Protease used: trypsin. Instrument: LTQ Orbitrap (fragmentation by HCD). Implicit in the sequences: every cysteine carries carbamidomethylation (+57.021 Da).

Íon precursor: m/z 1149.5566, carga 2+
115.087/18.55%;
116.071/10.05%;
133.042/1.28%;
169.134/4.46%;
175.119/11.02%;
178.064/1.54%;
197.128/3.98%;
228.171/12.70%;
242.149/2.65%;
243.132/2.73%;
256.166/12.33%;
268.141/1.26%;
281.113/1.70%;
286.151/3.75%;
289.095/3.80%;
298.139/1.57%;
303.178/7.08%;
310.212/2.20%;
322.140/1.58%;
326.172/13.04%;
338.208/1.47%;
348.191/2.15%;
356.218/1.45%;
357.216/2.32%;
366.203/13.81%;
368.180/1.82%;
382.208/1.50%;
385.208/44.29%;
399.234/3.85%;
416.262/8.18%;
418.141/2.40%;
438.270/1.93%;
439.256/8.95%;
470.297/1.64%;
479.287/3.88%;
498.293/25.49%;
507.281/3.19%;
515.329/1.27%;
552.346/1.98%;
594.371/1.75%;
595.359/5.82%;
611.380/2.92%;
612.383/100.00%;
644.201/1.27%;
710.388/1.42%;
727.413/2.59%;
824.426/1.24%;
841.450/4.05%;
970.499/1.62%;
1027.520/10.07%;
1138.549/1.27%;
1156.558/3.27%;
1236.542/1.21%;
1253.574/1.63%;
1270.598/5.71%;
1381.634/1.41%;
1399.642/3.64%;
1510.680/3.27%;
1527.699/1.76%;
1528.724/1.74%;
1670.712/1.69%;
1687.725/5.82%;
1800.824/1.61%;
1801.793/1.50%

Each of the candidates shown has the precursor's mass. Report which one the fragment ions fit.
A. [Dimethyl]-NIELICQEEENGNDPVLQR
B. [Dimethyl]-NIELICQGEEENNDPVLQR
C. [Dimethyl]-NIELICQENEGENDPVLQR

[Dimethyl]-NIELICQENEGENDPVLQR, labeled C. b and y ion matches: 16 for A, 15 for B and 19 for C.

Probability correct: 0.90
Peaks accounted for: 175.12 y1, 303.18 y2, 416.26 y3, 515.33 y4, 612.38 y5, 727.41 y6, 841.45 y7, 970.50 y8, 1027.52 y9, 1156.56 y10, 1270.60 y11, 1399.64 y12, 1527.70 y13, 1687.73 y14, 1800.82 y15, 256.17 b2, 385.21 b3, 498.29 b4, 611.38 b5, 286.15 y2-NH3, 399.23 y3-NH3, 595.36 y5-NH3, 710.39 y6-NH3, 824.43 y7-NH3, 1138.55 y10-H2O, 1381.63 y12-H2O, 1510.68 y13-NH3, 1670.71 y14-NH3, 368.18 b3-NH3, 1253.57 b10-H2O, 115.09 a1, 228.17 a2, 357.22 a3, 470.30 a4, 169.13 int PV-CO, 197.13 int PV, 242.15 int LQ, 243.13 int IE, 289.10 int CQ, 310.21 int PVL, 338.21 int IEL-H2O, 356.22 int IEL, 418.14 int CQE, 438.27 int PVLQ, 133.04 immonium C(cam)